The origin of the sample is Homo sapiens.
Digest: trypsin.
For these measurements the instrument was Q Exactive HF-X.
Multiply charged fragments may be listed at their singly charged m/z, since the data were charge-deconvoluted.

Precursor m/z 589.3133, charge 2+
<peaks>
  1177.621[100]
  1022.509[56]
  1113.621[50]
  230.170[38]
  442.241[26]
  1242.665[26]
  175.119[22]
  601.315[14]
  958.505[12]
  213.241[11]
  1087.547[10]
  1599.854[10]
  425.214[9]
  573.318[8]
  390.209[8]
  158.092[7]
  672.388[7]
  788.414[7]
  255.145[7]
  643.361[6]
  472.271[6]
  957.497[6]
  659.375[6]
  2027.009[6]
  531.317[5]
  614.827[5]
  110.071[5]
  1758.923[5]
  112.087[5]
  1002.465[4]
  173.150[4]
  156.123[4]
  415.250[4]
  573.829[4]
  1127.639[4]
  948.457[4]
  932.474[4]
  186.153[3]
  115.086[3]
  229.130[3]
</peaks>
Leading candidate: [Acetyl]-MK[TMT6plex]QEGSAR, probability 90%
Modifications: acetylation on the N-terminus and a TMT 6/10/11-plex tag on K2; Molecular formula: C45[13C]4H85N14[15N]O16S; Calculated monoisotopic mass: 1176.6124 Da; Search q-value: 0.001; Species: Homo sapiens; Precursor neutral mass: 1176.612 Da
Fragment assignments: 175.119 (y1), 390.209 (y4), 531.317 (b2), 659.375 (b3), 788.414 (b4), 932.474 (b6), 158.092 (y1-17), 229.130 (y2-17), 1177.621 (precursor), 112.087 (immonium R-17), 230.170 (cleaved tag)